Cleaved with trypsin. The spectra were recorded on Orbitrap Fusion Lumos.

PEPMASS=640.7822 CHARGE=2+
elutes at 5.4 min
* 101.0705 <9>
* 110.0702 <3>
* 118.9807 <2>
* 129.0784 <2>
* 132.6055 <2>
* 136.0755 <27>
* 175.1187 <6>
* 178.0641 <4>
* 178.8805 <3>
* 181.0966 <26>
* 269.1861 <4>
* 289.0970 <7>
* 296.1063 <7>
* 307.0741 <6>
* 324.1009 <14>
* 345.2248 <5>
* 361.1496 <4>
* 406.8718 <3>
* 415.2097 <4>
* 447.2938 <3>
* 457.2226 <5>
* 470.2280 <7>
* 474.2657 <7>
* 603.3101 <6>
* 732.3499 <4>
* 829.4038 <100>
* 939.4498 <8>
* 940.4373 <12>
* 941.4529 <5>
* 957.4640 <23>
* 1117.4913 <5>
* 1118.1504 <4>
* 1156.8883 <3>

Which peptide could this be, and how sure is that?
YC[Carbamidomethyl]QPEEEVAR (0.99)

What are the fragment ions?
829.40 → y7
136.08 → imm Y
957.46 → y8
324.10 → b2
940.44 → y8-NH3
101.07 → imm Q
939.45 → y8-H2O
296.11 → a2
470.23 → y8-H2O(2+)
474.27 → y4
289.10 → int(C[Carbamidomethyl]Q)
603.31 → y5
175.12 → y1
345.22 → y3
1117.49 → y9
415.21 → y7(2+)
732.35 → y6

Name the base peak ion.
mz=829.4038; ion=y7; description=the last 7 residues (PEEEVAR), charge 1+